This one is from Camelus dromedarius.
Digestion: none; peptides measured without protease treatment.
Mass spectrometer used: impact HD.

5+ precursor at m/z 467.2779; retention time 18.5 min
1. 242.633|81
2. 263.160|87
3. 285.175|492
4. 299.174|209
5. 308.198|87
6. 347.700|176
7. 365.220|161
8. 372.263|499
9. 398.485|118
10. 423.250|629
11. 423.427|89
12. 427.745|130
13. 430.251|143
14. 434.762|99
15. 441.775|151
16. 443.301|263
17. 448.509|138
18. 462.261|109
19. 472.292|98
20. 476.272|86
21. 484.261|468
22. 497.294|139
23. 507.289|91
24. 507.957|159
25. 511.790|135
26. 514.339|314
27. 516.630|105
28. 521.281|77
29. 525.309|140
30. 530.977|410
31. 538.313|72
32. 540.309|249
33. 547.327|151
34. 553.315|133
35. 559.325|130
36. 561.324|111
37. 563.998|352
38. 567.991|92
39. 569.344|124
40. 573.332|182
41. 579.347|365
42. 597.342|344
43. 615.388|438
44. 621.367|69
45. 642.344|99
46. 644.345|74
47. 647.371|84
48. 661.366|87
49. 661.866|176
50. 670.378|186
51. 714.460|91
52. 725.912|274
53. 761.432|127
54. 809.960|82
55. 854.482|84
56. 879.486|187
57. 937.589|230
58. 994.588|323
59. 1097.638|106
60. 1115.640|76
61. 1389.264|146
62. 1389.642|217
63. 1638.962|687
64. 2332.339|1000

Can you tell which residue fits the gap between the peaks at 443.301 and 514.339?
The observed gap, 71.038, agrees with the residue mass of alanine (A), 71.037.

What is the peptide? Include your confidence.
PERTIPITREEKPAVTAAPKK
Confidence: 99%

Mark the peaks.
372.263 -> y3, 443.301 -> y4, 514.339 -> y5, 615.388 -> y6, 308.198 -> y6++, 714.460 -> y7, 441.775 -> y9++, 1638.962 -> y15, 579.347 -> y16+++, 484.261 -> b4, 242.633 -> b4++, 597.342 -> b5, 299.174 -> b5++, 347.700 -> b6++, 661.866 -> b11++, 725.912 -> b12++, 516.630 -> b13+++, 809.960 -> b14++, 540.309 -> b14+++, 573.332 -> b15+++, 569.344 -> a5, 2332.339 -> precursor

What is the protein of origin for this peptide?
Alpha-crystallin B chain (Cadr_000028992, A0A5N4C7R6), residues 220 to 240; it is shared, with other genes numbering 1.

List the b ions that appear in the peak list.
b4, b5, b6, b11, b12, b13, b14 and b15.

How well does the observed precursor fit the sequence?
Compared with the calculated m/z (467.2728), the error amounts to +11.0 ppm.

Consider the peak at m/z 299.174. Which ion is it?
Peak at m/z 299.174, assigned b5++: the first 5 residues (PERTI), charge 2+.